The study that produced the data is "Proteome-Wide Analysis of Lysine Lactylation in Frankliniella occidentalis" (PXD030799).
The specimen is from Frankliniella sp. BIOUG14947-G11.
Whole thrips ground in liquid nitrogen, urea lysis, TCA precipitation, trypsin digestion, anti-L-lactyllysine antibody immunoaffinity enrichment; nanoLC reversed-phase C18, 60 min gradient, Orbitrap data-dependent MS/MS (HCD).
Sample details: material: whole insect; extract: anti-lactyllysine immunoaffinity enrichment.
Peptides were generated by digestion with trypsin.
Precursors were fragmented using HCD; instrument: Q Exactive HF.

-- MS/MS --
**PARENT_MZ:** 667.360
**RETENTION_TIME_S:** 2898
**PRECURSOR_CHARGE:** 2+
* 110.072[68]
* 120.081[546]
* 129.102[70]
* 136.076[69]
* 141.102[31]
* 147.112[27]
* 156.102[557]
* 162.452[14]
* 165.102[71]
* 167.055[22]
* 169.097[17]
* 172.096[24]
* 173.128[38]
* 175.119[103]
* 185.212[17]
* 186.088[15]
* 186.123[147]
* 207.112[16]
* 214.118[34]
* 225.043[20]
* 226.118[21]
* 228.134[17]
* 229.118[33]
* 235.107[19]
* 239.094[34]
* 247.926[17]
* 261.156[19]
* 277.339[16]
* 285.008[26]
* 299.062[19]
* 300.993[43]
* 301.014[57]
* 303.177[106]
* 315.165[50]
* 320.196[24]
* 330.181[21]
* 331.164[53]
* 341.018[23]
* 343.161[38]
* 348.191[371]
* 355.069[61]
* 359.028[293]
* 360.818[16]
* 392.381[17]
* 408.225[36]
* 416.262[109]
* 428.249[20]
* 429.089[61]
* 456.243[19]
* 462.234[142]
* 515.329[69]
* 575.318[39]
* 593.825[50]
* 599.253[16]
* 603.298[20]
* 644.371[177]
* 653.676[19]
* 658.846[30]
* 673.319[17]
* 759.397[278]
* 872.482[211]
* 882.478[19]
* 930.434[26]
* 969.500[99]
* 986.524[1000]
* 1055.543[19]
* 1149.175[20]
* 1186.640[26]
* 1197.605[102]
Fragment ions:
- immonium F, 120.08
- y(1), 175.12
- int(NL), 228.13
- int(LD), 229.12
- y(2), 303.18
- int(K(lac)N), 315.17
- a(2), 320.20
- b(2)-H2O, 330.18
- b(2)-NH3, 331.16
- int(NLD), 343.16
- b(2), 348.19
- y(3), 416.26
- int(K(lac)NL), 428.25
- b(3), 462.23
- y(4), 515.33
- b(4), 575.32
- y(9)++, 593.83
- y(5), 644.37
- precursor-NH3++, 658.85
- b(5)-NH3, 673.32
- y(6), 759.40
- y(7), 872.48
- y(8)-NH3, 969.50
- y(8), 986.52
- y(9), 1186.64
Top hit: FK(lac)NLDEVIQR, probability 0.90
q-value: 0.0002